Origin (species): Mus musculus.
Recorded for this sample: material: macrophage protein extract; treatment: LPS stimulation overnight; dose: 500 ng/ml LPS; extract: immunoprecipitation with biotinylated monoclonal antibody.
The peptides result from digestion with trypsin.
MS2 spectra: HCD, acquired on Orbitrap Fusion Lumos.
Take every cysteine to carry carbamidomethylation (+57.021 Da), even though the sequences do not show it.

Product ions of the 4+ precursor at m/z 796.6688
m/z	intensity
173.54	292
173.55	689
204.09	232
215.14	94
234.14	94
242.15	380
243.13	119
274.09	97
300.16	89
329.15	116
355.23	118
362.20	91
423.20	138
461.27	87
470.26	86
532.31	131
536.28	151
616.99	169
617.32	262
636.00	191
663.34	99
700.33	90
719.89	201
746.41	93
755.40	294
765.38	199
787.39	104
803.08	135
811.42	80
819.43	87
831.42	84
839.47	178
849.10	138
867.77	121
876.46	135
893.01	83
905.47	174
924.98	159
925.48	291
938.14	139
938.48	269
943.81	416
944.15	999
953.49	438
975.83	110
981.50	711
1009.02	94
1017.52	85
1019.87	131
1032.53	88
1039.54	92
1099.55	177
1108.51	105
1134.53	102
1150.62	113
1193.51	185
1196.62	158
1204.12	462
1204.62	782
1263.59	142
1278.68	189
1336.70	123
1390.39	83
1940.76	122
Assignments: 944.15: y26+++ M+1; 1204.62: y22++ M+1; 981.50: y27+++; 1204.12: y22++; 953.49: y18++; 943.81: y26+++; 242.15: b3; 755.40: y14++; 925.48: y17++ M+1; 617.32: y17+++ M+1; 719.89: y13++; 636.00: y18+++; 1278.68: b12; 839.47: y8; 905.47: y25+++; 616.99: y17+++; 924.98: y17++; 423.20: int DLGH; 876.46: y16++; 803.08: y22+++; 532.31: y5; 867.77: y24+++; 243.13: int LE; 355.23: b4; 1150.62: b11; 663.34: y12++; 215.14: int LE-CO; 234.14: y2; 362.20: y3; 461.27: y4; 819.43: y15++; 470.26: b5; 1017.52: y19++
Peptide call: AGILDLGHPIYQGPNQALEDNKGHLAVQSK - confident, 99%
Modified residues: none
Theoretical neutral mass: 3182.6473 Da
Matched intensity: 63%
Protein: 2'-5'-oligoadenylate synthase 3 (Oas3, Q8VI93)
Species: Mus musculus
Precursor neutral mass: 3182.646 Da